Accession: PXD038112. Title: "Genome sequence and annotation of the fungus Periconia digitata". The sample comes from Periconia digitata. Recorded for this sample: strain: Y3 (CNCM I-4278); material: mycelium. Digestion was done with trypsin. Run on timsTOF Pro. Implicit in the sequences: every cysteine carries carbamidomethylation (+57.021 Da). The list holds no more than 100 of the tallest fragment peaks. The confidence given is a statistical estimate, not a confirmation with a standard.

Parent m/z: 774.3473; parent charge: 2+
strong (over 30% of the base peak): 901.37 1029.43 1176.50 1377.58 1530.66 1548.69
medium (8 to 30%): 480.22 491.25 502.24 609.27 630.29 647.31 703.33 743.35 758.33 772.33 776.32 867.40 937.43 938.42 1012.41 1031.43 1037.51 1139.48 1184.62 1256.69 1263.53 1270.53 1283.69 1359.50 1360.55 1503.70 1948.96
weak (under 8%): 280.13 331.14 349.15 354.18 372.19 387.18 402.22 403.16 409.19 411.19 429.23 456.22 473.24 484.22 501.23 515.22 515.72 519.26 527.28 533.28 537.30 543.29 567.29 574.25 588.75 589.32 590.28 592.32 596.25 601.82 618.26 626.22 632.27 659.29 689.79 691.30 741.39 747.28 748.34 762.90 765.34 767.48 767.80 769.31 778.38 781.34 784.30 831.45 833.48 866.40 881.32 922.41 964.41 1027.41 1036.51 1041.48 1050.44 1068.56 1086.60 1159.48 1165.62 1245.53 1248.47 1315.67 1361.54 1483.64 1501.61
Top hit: GINSFQEYEAMMK (0.99)
Mods: none; Chemical formula: C67H102N16O22S2; Precursor mass error: +0.3 ppm; Share of listed intensity explained: 43%; Bonds covered: 10 of 12; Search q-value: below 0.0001; Source protein: glutathione transferase (PDIGIT_LOCUS4452, A0A9W4UBV0)
Ion assignments:
m/z 409.19: y3
m/z 480.22: y4
m/z 609.27: y5
m/z 772.33: y6
m/z 901.37: y7
m/z 1029.43: y8
m/z 515.22: y8++
m/z 1176.50: y9
m/z 588.75: y9++
m/z 1263.53: y10
m/z 632.27: y10++
m/z 1377.58: y11
m/z 372.19: b4
m/z 519.26: b5
m/z 647.31: b6
m/z 1139.48: b10
m/z 1270.53: b11
m/z 1012.41: y8-NH3
m/z 1159.48: y9-NH3
m/z 1245.53: y10-H2O
m/z 1360.55: y11-NH3
m/z 354.18: b4-H2O
m/z 630.29: b6-NH3
m/z 1050.44: b9-H2O
m/z 765.34: parent-H2O++
m/z 349.15: int(NSF)